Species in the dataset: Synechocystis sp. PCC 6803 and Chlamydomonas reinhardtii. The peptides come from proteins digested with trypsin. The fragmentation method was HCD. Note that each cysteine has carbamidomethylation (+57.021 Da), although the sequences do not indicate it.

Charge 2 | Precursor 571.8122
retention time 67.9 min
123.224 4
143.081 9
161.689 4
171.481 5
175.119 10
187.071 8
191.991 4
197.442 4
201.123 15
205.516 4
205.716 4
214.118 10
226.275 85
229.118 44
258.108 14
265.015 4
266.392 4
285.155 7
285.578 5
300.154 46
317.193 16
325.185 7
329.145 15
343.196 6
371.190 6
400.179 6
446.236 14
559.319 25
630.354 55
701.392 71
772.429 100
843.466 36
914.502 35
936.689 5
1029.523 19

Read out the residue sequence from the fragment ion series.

Neutral precursor mass: 1141.610 Da, from m/z 571.8122 at charge 2+.

y ions in order from the C-terminus, measured from water plus a proton (19.018):
y1 175.119: +156.101 = R
y3 317.193: +142.074 = a gap consistent with A + A
y4 446.236: +129.043 = E
y5 559.319: +113.083 = L/I
y6 630.354: +71.035 = A
y7 701.392: +71.038 = A
y8 772.429: +71.037 = A
y9 843.466: +71.037 = A
y10 914.502: +71.036 = A
y11 1029.523: +115.021 = D
Last y ion to MH+: 113.09 = L/I

b series, reading in from the N-terminus, initial value a proton (1.007):
b2 229.118: +228.111 = perhaps D + L/I, or E + V, or M + P (order unknown)
b3 300.154: +71.036 = A
b4 371.190: +71.036 = A

Sequence with mass gaps: LDAAAAALE[142.074 Da]R. Read L as L or I.

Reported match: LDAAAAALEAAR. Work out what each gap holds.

142.074: AA, 142.074 by calculation
Whole peptide: calculated 1141.609 Da, measured 1141.610.

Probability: 99%
Fragment annotation: 143.081 -> AA internal, 175.119 -> y1, 187.071 -> DA internal, 201.123 -> a2, 214.118 -> AAA internal, 229.118 -> b2, 258.108 -> DAA internal, 285.155 -> AAAA internal, 300.154 -> b3, 317.193 -> y3, 329.145 -> DAAA internal, 343.196 -> a4, 371.190 -> b4, 446.236 -> y4, 559.319 -> y5, 630.354 -> y6, 701.392 -> y7, 772.429 -> y8, 843.466 -> y9, 914.502 -> y10, 1029.523 -> y11